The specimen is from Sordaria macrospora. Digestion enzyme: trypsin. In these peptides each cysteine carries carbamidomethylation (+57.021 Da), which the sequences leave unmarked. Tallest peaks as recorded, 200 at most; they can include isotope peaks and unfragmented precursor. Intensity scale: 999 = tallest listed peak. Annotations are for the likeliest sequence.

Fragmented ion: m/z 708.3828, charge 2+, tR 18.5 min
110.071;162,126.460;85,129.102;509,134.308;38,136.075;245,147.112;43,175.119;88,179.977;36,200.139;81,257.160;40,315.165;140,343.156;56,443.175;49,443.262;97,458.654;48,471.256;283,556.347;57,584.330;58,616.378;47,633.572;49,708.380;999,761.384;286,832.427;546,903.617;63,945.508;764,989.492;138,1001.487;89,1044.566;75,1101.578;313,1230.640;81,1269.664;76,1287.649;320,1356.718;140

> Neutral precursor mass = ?
By the relation M = (m/z − 1.00728) × 2, M is 1414.751 Da.

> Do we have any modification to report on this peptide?
Negative.

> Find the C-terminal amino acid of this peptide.
Arginine, i.e. R.

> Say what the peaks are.
y1 +R = 175.12; y7 = 761.38; y8 +A = 832.43; y9 +I = 945.51; y10 +V = 1044.57; y11 +G = 1101.58; y12 +E = 1230.64; y13 +G = 1287.65; b3 +KGE = 315.17; b5 +GV = 471.26; b6 +I = 584.33; y13-H2O = 1269.66; a5 = 443.26; precursor++ = 708.38

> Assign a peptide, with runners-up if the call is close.
KGEGVIASNLSANR
Confidence in the match: high

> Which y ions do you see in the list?
y1, y7, y8, y9, y10, y11, y12 and y13.

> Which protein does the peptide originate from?
Cytochrome P450 55A2 (SMACR_06378, A0A8S8ZM84), residues 349 to 362.

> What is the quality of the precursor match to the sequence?
From the calculated m/z, 708.3837, an error of -1.3 ppm follows.